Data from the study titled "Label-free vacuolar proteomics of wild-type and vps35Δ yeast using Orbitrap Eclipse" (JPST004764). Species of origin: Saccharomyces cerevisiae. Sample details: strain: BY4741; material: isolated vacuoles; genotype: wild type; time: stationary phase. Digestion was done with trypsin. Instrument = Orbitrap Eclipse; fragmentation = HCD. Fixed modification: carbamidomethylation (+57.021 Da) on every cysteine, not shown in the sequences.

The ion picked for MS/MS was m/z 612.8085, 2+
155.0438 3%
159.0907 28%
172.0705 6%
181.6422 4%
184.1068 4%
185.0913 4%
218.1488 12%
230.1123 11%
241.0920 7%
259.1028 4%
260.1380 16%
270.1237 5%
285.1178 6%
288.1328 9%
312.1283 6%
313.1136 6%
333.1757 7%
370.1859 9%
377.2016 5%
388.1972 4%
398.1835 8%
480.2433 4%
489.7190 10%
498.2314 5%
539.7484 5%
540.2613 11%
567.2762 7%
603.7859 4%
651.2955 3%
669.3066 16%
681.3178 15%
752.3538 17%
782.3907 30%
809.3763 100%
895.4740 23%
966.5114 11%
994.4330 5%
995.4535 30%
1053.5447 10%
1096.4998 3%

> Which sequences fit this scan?
GNSALLEYTEK - high

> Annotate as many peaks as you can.
377.2016 y3 | 540.2613 y4 | 669.3066 y5 | 782.3907 y6 | 895.4740 y7 | 966.5114 y8 | 1053.5447 y9 | 172.0705 b2 | 259.1028 b3 | 651.2955 y5-H2O | 155.0438 b2-NH3 | 241.0920 b3-H2O | 312.1283 b4-H2O | 313.1136 b4-NH3
Likely interfering peptide: GATWGANSFDAK [z=2] - 218.1488 y2 | 230.1123 b3 | 333.1757 y3 | 480.2433 y4 | 567.2762 y5 | 681.3178 y6 | 752.3538 y7 | 809.3763 y8 | 995.4535 y9 | 1096.4998 y10